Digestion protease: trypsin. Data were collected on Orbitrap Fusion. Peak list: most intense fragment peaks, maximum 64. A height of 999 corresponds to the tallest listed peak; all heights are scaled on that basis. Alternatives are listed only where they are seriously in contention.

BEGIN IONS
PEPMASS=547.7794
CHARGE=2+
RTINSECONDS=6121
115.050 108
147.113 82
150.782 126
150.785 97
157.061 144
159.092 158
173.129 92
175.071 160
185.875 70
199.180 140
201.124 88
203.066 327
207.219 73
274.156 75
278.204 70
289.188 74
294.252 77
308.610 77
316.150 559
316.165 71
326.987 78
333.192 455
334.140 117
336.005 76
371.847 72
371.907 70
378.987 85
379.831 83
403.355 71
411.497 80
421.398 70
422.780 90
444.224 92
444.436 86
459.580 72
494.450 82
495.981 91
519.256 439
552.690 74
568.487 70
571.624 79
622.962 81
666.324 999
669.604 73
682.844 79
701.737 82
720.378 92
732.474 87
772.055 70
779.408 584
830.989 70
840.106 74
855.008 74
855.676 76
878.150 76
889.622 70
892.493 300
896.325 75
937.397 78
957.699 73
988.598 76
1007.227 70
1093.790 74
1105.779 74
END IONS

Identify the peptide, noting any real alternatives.
SDLLFGEWK
Confidence in the match: near certain, 99%

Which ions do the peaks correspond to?
| m/z | ion |
|---|---|
| 147.113 | y1 |
| 333.192 | y2 |
| 519.256 | y4 |
| 666.324 | y5 |
| 779.408 | y6 |
| 892.493 | y7 |
| 203.066 | b2 |
| 316.150 | b3 |
| 316.165 | y2-17 |
| 444.224 | y3-18 |
| 175.071 | a2 |
| 334.140 | internal FGE |
| 159.092 | immonium W |

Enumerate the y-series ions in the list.
y1, y2, y4, y5, y6 and y7.

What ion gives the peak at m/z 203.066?
m/z: 203.066 | Ion: b2 | Description: the first 2 residues (SD), charge 1+

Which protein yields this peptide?
Plastid lipid-associated protein/fibrillin conserved domain-containing protein (CHLRE_07g325736v5, A0A2K3DJF7), residues 114 to 122.